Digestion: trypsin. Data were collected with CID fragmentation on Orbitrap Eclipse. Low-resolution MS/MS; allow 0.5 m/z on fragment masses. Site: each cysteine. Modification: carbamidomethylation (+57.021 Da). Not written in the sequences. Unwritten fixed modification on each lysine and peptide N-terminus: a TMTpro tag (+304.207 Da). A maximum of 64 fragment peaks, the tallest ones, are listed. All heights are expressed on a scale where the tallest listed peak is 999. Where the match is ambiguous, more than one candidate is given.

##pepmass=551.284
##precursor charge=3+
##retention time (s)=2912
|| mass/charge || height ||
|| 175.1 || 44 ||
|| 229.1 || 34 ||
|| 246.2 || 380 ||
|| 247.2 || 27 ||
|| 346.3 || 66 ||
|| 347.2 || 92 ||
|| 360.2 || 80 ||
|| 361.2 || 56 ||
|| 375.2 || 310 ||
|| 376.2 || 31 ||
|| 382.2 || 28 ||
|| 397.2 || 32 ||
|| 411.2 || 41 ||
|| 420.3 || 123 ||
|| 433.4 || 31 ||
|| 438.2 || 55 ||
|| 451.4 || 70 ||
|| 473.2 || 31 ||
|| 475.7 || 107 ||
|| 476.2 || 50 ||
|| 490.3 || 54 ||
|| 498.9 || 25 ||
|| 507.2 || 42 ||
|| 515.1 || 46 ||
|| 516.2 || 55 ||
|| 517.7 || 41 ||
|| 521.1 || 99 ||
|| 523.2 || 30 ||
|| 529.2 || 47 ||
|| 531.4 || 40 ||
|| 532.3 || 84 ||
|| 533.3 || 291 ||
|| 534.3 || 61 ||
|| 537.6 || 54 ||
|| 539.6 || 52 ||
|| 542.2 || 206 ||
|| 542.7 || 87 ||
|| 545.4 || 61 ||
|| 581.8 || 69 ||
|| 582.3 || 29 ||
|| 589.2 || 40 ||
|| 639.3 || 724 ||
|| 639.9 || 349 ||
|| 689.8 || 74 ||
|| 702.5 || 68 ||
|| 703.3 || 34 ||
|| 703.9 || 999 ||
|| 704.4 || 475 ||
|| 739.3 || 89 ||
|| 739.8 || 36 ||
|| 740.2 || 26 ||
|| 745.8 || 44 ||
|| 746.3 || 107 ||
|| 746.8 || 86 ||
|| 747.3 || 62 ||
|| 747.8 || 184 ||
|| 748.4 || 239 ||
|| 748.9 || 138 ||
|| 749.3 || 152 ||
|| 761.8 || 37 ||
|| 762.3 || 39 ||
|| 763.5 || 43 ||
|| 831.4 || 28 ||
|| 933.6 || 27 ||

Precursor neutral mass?
From (m/z − 1.00728) × 3 we get 1650.830 Da.

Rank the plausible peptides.
RACEELVDEAR
Est. probability: 0.99
Other possibilities: none

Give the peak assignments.
ion	m/z
b9(2+)	703.9
b8(2+)	639.3
y2	246.2
y3	375.2
b5(2+)	475.7
b10(2+)	739.3
b2 or b6(2+)	532.3
b7(2+)	581.8
y6	702.5
y4	490.3
y1	175.1
y5	589.2
y3 iso1	376.2
a1	433.4
y7	831.4

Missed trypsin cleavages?
Yes, 1; the enzyme did not cut after R1.

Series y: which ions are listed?
y1, y2, y3, y4, y5, y6 and y7.

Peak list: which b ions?
b5, b7, b8, b9 and b10.